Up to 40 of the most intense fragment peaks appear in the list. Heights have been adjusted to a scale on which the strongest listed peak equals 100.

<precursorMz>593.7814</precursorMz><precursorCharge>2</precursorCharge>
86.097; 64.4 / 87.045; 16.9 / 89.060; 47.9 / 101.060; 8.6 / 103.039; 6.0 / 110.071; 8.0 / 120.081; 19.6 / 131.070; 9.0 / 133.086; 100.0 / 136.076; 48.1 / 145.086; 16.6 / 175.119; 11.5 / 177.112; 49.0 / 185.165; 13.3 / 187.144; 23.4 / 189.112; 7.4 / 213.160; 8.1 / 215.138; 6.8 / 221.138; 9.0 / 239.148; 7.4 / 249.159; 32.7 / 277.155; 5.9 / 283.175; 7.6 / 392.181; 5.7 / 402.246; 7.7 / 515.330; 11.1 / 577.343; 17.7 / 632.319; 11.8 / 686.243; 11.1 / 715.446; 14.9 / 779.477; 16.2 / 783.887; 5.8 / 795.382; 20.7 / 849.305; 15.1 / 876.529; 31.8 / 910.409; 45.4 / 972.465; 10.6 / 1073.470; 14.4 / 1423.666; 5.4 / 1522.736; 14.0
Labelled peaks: 175.119: y1 +R; 632.319: y4 +FYF; 795.382: y5 +Y; 910.409: y6 +D; 1073.470: y7 +Y; 277.155: b2 +LY; 392.181: b3 +D; 249.159: a2; 86.097: immonium L/I; 120.081: immonium F; 136.076: immonium Y
Best hit: LYDYFYFR
Probability correct: 99%
Modified residues: none | Chemical formula: C61H75N11O14 | Mass error: -1.1 ppm | Bonds covered: 5 of 7 | Measured neutral mass: 1185.548 Da | Order not shown by the fragments: F5-F7

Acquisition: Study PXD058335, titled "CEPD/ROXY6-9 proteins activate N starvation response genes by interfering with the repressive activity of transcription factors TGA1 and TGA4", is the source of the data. This sample is of Arabidopsis thaliana origin. The sample: strain: Col-0; material: root; treatment: biotin 150 µM, 1 h; extract: streptavidin pull-down of biotinylated proteins. Protease used: trypsin. The instrument used was Q Exactive HF. The software merged each recognised isotope cluster into one peak at charge 1.